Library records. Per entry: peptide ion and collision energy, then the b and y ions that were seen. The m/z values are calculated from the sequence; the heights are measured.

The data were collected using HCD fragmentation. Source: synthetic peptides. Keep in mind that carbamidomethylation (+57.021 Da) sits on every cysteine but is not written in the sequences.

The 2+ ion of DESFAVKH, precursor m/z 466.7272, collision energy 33
```
(156.077 1000) y1
(227.642 17) y4++
(245.077 756) b2
(284.172 362) y2
(301.176 73) y5++
(332.109 176) b3
(344.692 179) y6++
(383.240 147) y3
(409.214 49) y7++
(454.277 411) y4
(479.177 20) b4
(550.214 49) b5
(601.346 224) y5
(649.283 12) b6
(688.378 482) y6
```

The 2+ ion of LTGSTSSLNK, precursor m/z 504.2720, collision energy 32
```
(147.113 89) y1
(215.139 312) b2
(261.156 125) y2
(359.193 13) b4
(374.240 48) y3
(447.730 67) y9++
(461.272 53) y4
(548.304 127) y5
(634.304 12) b7
(649.352 136) y6
(736.384 135) y7
(793.405 1000) y8
(894.453 547) y9
```

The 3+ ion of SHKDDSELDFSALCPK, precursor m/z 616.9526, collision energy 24
```
(147.113 49) y1
(225.098 116) b2
(244.166 202) y2
(294.662 12) y5++
(335.643 12) b6++
(338.178 36) y6++
(400.164 194) b7++
(404.196 223) y3
(411.713 137) y7++
(456.707 377) b8++
(468.220 22) b4
(469.226 14) y8++
(514.220 979) b9++
(517.280 300) y4
(525.768 43) y9++
(583.247 52) b5
(587.754 418) b10++
(588.317 512) y5
(631.270 200) b11++
(666.789 96) b12++
(670.279 44) b6
(675.349 1000) y6
(723.331 78) b13++
(799.322 267) b7
(803.346 162) b14++
(812.880 73) y14++
(822.418 508) y7
(912.406 126) b8
(937.445 490) y8
(1027.433 225) b9
(1050.529 85) y9
(1174.501 13) b10
```

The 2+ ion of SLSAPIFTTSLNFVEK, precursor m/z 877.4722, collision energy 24
```
(147.113 39) y1
(201.123 303) b2
(276.155 76) y2
(288.155 209) b3
(359.193 126) b4
(375.224 61) y3
(456.245 48) b5
(522.292 43) y4
(569.329 56) b6
(593.311 11) y10++
(636.335 82) y5
(649.853 7) y11++
(698.380 1000) y12++
(716.398 33) b7
(733.898 181) y13++
(749.419 51) y6
(777.414 31) y14++
(817.445 14) b8
(833.956 3) y15++
(836.451 130) y7
(918.493 10) b9
(937.499 169) y8
(1005.525 5) b10
(1038.547 274) y9
(1185.615 321) y10
(1232.652 7) b12
(1298.699 62) y11
(1379.721 16) b13
(1395.752 658) y12
(1466.789 29) y13
(1478.789 3) b14
(1553.821 54) y14
(1607.832 4) b15
```

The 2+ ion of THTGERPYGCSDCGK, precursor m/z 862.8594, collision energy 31
```
(204.134 172) y2
(239.114 1000) b2
(340.162 143) b3
(364.165 855) y3
(682.327 178) b6
(743.806 240) y13++
(789.807 205) b14++
(812.336 344) y14++
(942.443 193) b8
(1043.392 244) y9
(1361.554 551) b12
(1385.557 324) y12
(1486.605 515) y13
```

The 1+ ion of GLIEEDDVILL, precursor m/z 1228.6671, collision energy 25
```
(245.186 10) y2
(284.197 29) b3
(413.239 53) b4
(542.282 71) b5
(657.309 83) b6
(772.336 206) b7
(871.404 1000) b8
(984.488 772) b9
(1097.573 282) b10
```

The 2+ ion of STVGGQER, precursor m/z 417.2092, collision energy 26
```
(175.119 64) y1
(189.087 185) b2
(304.162 26) y2
(323.169 114) y6++
(345.177 7) b4
(402.198 5) b5
(432.220 13) y3
(489.242 156) y4
(546.263 1000) y5
(645.331 629) y6
(746.379 12) y7
```

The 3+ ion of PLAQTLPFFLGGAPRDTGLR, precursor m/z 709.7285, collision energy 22
```
(175.119 25) y1
(211.144 312) b2
(282.181 187) b3
(410.240 195) b4
(446.272 132) y4
(500.270 17) y10++
(511.287 117) b5
(624.372 221) b6
(630.346 16) y12++
(752.407 1000) y14++
(808.949 266) y15++
(841.457 101) b16++
(859.473 363) y16++
(923.502 254) y17++
(959.021 626) y18++
(1015.561 64) b9
(1015.563 64) y19++
```

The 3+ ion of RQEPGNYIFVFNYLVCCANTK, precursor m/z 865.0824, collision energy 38
```
(147.113 258) y1
(248.160 114) y2
(285.167 52) b2
(341.667 67) b6++
(362.203 324) y3
(414.210 267) b3
(423.199 486) b7++
(433.241 175) y4
(479.741 189) b8++
(553.275 197) b9++
(568.284 68) b5
(593.271 292) y5
(602.809 68) b10++
(682.327 733) b6
(753.302 666) y6
(814.896 82) b13++
(818.387 128) y13++
(845.390 1000) b7
(852.370 503) y7
(958.474 818) b8
(965.454 293) y8
(1105.542 565) b9
(1128.518 129) y9
(1204.611 244) b10
(1242.561 90) y10
(1351.679 109) b11
(1465.722 81) b12
```

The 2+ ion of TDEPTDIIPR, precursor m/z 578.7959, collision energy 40
```
(175.119 992) y1
(217.082 1000) b2
(272.172 632) y2
(385.256 382) y3
(406.237 168) y7++
(498.340 639) y4
(613.367 356) y5
(714.414 485) y6
(811.467 696) y7
(940.510 110) y8
```

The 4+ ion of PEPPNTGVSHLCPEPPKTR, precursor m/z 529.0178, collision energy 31
```
(175.119 78) y1
(227.103 516) b2
(276.167 22) y2
(299.687 492) y5++
(324.155 33) b3
(404.262 22) y3
(412.217 34) y10+++
(412.735 131) y7++
(421.208 19) b4
(441.228 26) y11+++
(492.750 129) y8++
(493.258 102) y13+++
(501.314 196) y4
(526.940 38) y14+++
(535.251 24) b5
(549.292 68) y9++
(564.954 18) y15+++
(565.285 44) b11++
(597.305 248) y16+++
(598.367 401) y5
(617.822 55) y10++
(629.656 1000) y17+++
(636.299 35) b6
(645.301 337) b12++
(661.338 92) y11++
(693.320 47) b7
(727.410 22) y6
(739.383 65) y13++
(758.348 47) b14++
(789.906 85) y14++
(792.389 19) b8
(824.462 310) y7
(846.928 26) y15++
(895.454 71) y16++
(984.493 65) y8
(1097.577 20) y9
```